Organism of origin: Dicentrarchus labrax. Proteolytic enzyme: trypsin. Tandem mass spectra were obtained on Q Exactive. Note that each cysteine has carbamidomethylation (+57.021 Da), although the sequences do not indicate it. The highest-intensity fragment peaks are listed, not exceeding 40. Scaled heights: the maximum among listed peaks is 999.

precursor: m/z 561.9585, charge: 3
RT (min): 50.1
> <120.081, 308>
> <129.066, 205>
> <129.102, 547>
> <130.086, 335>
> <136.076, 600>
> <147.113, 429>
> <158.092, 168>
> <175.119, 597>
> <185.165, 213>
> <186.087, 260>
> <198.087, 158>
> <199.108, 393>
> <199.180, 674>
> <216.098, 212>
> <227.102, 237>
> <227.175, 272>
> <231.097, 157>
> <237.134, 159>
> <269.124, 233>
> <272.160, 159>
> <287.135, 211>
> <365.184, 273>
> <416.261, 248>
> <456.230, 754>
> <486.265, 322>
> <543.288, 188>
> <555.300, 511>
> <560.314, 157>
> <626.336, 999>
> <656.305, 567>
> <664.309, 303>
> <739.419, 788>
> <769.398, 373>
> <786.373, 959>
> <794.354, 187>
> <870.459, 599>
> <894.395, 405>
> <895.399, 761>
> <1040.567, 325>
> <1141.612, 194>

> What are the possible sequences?
- ASQAGQTGLMLAVSHGR, 99%

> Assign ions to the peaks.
{"626.34": "y(6)", "739.42": "y(7)", "456.23": "y(4)", "870.46": "y(8)", "175.12": "y(1)", "555.30": "y(5)", "1040.57": "y(10)", "269.12": "b(3)-H2O", "287.14": "b(3)", "1141.61": "y(11)", "158.09": "y(1)-NH3", "272.16": "int. TGL"}
Probable co-eluting peptide: RTVEGQDMLYQSMK [z=3] - y(1) 147.11, y(3) 365.18, b(4) 486.27, b(5) 543.29, y(5) 656.31, b(7) 786.37